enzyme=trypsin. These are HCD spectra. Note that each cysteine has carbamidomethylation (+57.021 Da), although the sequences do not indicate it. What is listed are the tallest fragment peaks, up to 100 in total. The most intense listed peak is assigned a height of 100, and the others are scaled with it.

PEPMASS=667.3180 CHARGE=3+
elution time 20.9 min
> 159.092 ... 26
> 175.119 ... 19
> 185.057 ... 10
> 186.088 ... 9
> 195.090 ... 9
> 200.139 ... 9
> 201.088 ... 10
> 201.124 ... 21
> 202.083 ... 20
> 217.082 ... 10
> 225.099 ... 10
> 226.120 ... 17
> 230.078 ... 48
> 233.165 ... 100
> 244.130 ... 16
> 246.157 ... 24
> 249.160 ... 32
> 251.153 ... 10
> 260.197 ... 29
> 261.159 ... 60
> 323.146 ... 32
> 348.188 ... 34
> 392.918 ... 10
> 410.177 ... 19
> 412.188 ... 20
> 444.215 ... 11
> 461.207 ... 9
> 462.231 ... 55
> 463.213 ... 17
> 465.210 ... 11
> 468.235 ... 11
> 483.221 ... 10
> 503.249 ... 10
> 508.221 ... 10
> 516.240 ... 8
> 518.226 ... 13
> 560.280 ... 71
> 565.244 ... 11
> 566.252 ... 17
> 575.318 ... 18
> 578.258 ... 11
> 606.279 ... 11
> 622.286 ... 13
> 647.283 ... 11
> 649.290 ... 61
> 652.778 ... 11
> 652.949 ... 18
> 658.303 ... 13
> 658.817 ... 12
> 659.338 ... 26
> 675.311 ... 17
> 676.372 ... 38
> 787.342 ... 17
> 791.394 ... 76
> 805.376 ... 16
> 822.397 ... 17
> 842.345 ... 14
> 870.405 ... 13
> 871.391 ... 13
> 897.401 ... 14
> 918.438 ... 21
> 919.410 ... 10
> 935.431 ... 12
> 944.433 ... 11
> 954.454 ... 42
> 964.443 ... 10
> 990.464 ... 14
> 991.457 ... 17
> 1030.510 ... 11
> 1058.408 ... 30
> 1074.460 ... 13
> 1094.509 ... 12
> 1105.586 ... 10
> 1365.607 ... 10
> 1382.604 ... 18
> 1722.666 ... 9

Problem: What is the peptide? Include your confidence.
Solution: LFNDKGENQYDTINSNK (confidence 0.99)

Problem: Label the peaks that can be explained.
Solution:
- 348.19: y3
- 462.23: y4
- 575.32: y5
- 676.37: y6
- 791.39: y7
- 954.45: y8
- 1382.60: y12
- 261.16: b2
- 918.44: b8
- 870.41: b15^2
- 244.13: y2-NH3
- 444.22: y4-H2O
- 659.34: y6-NH3
- 1365.61: y12-NH3
- 935.43: y16-NH3^2
- 233.17: a2

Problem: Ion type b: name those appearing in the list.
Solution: b2, b8 and b15.